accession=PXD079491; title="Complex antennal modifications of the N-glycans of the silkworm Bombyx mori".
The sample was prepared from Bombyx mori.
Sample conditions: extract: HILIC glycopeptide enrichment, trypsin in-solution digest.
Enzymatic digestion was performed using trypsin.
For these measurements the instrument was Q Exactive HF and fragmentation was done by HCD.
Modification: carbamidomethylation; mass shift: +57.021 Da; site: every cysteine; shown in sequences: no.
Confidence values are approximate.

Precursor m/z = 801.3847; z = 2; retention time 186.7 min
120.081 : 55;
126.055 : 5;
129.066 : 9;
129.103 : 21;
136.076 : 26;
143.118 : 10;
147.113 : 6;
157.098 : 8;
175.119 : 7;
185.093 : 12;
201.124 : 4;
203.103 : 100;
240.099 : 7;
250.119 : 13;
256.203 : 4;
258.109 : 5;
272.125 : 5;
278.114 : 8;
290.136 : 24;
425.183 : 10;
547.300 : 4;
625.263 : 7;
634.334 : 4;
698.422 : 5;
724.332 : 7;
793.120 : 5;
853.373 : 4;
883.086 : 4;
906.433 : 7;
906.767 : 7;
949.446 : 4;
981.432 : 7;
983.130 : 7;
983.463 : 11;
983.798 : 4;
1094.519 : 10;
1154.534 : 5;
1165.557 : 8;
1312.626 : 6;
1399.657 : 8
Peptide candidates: {"NYFAEVEQIAFSPS": "confident"}
Mods: none
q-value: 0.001
Observed mass: 1600.755 Da
Residues the ladder does not order: N1-Y2, A4-E5, P13-S14
Peak labels: 203.103 y(2), 120.081 F immonium, 136.076 Y immonium, 290.136 y(3), 250.119 a(2), 185.093 y(2)-H2O, 1094.519 b(9), 425.183 b(3), 1165.557 b(10), 278.114 b(2), 1399.657 b(12), 724.332 b(6), 240.099 internal EQ-H2O, 625.263 b(5), 981.432 b(8), 1312.626 b(11), 272.125 y(3)-H2O, 258.109 internal EQ, 853.373 b(7)